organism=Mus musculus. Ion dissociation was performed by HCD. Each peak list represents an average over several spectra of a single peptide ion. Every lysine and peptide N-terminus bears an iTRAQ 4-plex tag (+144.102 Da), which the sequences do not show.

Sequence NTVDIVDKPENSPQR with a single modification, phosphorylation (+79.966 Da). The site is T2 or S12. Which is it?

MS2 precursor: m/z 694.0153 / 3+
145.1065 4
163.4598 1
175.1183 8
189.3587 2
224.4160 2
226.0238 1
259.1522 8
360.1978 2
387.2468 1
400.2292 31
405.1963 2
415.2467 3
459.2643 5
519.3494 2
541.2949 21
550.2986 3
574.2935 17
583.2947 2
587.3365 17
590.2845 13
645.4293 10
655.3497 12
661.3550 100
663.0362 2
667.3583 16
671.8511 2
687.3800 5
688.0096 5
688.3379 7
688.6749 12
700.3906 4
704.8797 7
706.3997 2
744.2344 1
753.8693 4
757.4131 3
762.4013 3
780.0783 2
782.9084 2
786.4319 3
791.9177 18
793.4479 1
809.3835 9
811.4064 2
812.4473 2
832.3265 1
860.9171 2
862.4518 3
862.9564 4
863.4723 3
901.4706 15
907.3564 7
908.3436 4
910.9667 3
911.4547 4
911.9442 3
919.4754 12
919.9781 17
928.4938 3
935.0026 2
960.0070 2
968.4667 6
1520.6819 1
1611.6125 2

Evidence: b4 at 574.2935, b8(2+) at 587.3365 and b7 at 901.4706. Fits S12. Does not fit T2. Site: S12. Peptide: NTVDIVDKPENS(+79.97)PQR.

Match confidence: 99%
Assigned peaks:
661.3550 parent-98(3+)
400.2292 y3
541.2949 y8-98(2+)
791.9177 b12-98(2+)
574.2935 b4
587.3365 b8(2+)
901.4706 b7
590.2845 y8(2+)
688.6749 parent-17(3+) M+1
809.3835 y7-98
259.1522 b1
175.1183 y1
688.3379 parent-17(3+)
704.8797 y11-98(2+)
907.3564 y7
688.0096 parent-18(3+)
459.2643 b3
687.3800 b5
145.1065 intact tag
862.9564 y14-98(2+) M+1
911.4547 y14(2+)
753.8693 y11(2+)
700.3906 b10(2+)
762.4013 y12-98(2+)
862.4518 y14-98(2+)
786.4319 b6
863.4723 y14-98(2+) M+2
757.4131 b11(2+)
911.9442 y14(2+) M+1
811.4064 y12(2+)
360.1978 b2
583.2947 y5-98
860.9171 y13(2+)
405.1963 y7-98(2+)